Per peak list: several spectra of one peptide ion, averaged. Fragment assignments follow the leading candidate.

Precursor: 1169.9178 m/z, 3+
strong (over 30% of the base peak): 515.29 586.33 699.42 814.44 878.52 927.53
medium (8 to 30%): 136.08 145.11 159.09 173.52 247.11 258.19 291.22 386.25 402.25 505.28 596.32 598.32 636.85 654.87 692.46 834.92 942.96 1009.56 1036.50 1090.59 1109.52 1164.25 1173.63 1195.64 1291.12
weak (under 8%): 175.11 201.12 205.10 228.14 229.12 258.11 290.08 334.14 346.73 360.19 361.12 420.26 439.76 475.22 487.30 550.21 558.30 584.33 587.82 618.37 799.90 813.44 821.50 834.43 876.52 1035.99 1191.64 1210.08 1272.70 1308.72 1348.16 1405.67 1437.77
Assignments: immonium Y (136.08) | tag ion (145.11) | immonium W (159.09) | internal TV (201.12) | internal FG (205.10) | internal LD (229.12) | internal QE (258.11) | b1+ (258.19) | internal C(+57.02)E (290.08) | y1+ (291.22) | internal FGE (334.14) | y3++ (346.73) | internal AC(+57.02)E (361.12) | b2+ (386.25) | y2-H2O+ (402.25) | y2+ (420.26) | y5++ (439.76) | a3+ (487.30) | y6++ (505.28) | b3+ (515.29) | b4+ (586.33) | y7++ (598.32) | y8++ (654.87) | y3+ (692.46) | b5+ (699.42) | b6+ (814.44) | y4+ (821.50) | y11++ (834.92) | y5+ (878.52) | b7+ (927.53) | y13++ (942.96) | y6+ (1009.56) | y15++ (1035.99) | y15++ 13C (1036.50) | b8+ (1090.59) | y16++ (1109.52) | precursor-NH3+++ (1164.25) | b9-H2O+ (1173.63) | b9+ (1191.64) | y7+ (1195.64) | b10-H2O+ (1272.70) | y19++ (1291.12) | y8+ (1308.72) | b11+ (1437.77)
Leading candidate: (+144.10)-LQEALDLYTVFGETDAC(+57.02)ELWMGEK(+144.10)EK(+144.10) - almost certain, 99%
PTMs: an iTRAQ 4-plex tag on the N-terminus, carbamidomethylation on C17, an iTRAQ 4-plex tag on K24 and an iTRAQ 4-plex tag on K26
Molecular formula: C148[13C]9H243N34[15N]3O49S2
Calculated mass: 3506.7315 Da
Matched intensity: 84%
Bond coverage: 21 of 25

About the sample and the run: Material from Plasmodium falciparum was analysed. Fragmentation | HCD.